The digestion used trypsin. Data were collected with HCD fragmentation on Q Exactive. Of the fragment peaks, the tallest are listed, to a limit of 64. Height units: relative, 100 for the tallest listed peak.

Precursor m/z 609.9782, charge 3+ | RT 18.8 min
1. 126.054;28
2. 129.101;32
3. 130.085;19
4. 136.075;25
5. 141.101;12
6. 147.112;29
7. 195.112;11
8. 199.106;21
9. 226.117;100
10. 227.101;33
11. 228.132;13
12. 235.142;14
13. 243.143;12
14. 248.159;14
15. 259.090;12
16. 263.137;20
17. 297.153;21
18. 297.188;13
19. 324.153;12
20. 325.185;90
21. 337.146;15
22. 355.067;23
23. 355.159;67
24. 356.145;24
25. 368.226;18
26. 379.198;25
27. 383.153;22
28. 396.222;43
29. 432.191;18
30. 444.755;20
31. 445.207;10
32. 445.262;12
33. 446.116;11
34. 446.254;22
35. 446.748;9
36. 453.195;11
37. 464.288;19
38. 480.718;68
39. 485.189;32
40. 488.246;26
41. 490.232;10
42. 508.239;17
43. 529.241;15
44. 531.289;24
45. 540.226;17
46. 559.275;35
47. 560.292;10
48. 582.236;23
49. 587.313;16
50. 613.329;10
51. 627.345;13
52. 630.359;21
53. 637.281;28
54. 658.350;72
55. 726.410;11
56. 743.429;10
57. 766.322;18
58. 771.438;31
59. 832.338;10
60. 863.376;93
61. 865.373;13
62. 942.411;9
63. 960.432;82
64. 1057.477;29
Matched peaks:
147.112 → y1 +K
248.159 → y2 +T
379.198 → y3 +M
508.239 → y4 +E
637.281 → y5 +E
766.322 → y6 +E
863.376 → y7 +P
432.191 → y7^2+
960.432 → y8 +P
480.718 → y8^2+
1057.477 → y9 +P
529.241 → y9^2+
297.153 → b3 +APQ
396.222 → b4 +V
658.350 → b6 +YV
771.438 → b7 +L
129.101 → y1-H2O
130.085 → y1-NH3
490.232 → y4-H2O
942.411 → y8-H2O
141.101 → a2
368.226 → a4
630.359 → a6
195.112 → internal PP
199.106 → internal PE-CO
226.117 → internal PQ
227.101 → internal PE
228.132 → internal QV
235.142 → internal VY-CO
259.090 → internal EE
263.137 → internal VY
324.153 → internal PPE
325.185 → internal PQV
356.145 → internal PEE
453.195 → internal PPEE
488.246 → internal PQVY
582.236 → internal PPEEE
587.313 → internal PQVYV
136.075 → imm. Y
Candidate: APQVYVLPPPEEEMTK
How sure: confident
Modified residues: none
Error: +0.2 ppm
Share of listed intensity explained: 72%
Backbone bonds with an ion: 12 of 15
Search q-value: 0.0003
Order not shown by the fragments: A1-Q3, Y5-V6